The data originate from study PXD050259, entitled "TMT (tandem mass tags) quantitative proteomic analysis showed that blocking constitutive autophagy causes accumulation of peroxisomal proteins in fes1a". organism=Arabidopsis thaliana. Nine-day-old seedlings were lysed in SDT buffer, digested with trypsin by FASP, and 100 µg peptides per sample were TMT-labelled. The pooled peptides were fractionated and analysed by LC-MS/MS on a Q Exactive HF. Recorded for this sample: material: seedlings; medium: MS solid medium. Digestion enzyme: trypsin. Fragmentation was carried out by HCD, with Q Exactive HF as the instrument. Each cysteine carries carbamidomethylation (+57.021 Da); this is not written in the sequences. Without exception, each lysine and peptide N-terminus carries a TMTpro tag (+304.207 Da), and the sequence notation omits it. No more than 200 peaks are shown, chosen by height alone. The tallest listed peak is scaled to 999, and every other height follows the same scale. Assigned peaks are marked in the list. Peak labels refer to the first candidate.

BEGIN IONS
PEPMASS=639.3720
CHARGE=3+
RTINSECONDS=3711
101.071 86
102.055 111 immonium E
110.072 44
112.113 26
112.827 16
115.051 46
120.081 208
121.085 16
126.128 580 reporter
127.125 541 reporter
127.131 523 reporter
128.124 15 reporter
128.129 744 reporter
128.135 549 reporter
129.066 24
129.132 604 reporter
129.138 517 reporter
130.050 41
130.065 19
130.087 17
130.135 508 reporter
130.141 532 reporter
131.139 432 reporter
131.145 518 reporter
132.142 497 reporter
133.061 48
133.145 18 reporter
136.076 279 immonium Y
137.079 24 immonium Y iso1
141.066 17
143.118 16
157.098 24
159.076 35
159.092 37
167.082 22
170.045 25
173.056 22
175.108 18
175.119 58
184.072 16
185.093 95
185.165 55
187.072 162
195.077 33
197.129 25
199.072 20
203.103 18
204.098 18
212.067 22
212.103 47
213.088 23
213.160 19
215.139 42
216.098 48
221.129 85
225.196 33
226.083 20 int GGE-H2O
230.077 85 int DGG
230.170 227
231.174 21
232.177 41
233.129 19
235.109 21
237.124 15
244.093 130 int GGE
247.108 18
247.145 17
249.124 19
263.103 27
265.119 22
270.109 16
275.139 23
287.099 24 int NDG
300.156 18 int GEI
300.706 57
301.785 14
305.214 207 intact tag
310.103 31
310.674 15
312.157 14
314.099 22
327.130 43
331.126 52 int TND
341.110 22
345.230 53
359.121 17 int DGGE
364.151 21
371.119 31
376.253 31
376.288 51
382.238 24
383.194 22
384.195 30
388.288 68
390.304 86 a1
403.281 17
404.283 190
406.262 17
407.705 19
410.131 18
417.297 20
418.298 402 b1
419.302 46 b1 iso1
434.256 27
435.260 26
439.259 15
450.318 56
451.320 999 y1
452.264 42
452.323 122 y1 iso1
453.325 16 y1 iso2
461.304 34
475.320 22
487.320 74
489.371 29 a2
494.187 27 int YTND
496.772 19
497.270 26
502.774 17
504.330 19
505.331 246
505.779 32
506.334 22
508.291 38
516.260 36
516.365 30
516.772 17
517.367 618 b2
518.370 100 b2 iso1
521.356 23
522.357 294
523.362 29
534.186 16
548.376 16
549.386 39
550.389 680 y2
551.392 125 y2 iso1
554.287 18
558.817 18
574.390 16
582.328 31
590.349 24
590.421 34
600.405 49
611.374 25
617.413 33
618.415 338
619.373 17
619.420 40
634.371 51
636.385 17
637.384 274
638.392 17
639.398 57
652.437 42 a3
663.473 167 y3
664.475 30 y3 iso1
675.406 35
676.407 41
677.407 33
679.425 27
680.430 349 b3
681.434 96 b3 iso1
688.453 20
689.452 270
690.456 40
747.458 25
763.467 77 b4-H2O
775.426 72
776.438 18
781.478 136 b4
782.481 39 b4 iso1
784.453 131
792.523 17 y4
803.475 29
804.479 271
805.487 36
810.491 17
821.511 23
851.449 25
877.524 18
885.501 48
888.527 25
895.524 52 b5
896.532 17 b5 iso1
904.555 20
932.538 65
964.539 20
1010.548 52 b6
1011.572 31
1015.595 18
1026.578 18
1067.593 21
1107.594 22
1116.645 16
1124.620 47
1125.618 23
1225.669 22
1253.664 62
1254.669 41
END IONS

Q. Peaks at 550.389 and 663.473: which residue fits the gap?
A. The separation is 113.084, consistent with leucine or isoleucine (L/I) at residue mass 113.084.

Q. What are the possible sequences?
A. LVYTNDGGEIVK [high]

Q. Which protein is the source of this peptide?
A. Ferredoxin--NADP reductase, leaf isozyme 1, chloroplastic (LFNR1, Q9FKW6), residues 164 to 175 (other genes whose proteins hold it: 4).

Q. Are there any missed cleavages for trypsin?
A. Missed cleavages: none.